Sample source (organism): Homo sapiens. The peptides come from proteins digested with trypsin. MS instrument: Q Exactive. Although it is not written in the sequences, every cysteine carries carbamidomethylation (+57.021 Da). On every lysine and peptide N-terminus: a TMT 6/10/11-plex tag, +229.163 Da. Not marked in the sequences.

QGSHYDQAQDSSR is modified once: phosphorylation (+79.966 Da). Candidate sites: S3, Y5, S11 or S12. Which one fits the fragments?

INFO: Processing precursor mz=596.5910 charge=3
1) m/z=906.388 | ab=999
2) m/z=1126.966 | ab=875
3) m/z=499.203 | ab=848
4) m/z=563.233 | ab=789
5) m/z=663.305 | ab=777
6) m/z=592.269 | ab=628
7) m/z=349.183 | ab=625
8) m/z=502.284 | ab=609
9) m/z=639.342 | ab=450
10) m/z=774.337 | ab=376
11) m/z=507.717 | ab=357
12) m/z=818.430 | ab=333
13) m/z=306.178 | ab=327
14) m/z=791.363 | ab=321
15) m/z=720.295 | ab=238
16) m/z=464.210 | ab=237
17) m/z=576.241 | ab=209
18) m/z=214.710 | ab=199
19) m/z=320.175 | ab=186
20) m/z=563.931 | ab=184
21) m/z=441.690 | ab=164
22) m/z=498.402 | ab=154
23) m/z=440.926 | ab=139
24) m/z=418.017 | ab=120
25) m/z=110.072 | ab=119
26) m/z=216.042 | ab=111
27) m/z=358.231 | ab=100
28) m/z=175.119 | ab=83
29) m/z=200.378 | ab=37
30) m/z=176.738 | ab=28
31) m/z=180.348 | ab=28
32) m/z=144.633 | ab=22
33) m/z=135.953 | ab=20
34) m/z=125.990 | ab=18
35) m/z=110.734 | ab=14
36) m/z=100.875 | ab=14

The residue carrying it is Y5: QGSHY(ph)DQAQDSSR. The signal assigned to b4^2+ at 320.175, b3 at 502.284 and b4 at 639.342 is compatible with Y5 and not with S3. Y5, not S11, is consistent with b6^2+ at 499.203, b7^2+ at 563.233 and y8 at 906.388. Y5 fits b6^2+ at 499.203, b7^2+ at 563.233 and y8 at 906.388; the alternative, S12, fails to.

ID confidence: very high, 99%
Annotation: 175.119 = y1, 349.183 = y3, 464.210 = y4, 592.269 = y5, 663.305 = y6, 791.363 = y7, 906.388 = y8, 358.231 = b1, 502.284 = b3, 639.342 = b4, 320.175 = b4^2+, 441.690 = b5^2+, 499.203 = b6^2+, 563.233 = b7^2+, 720.295 = b10^2+, 774.337 = y7-17, 563.931 = precursor-98^3+, 110.072 = imm H, 216.042 = imm Y(ph)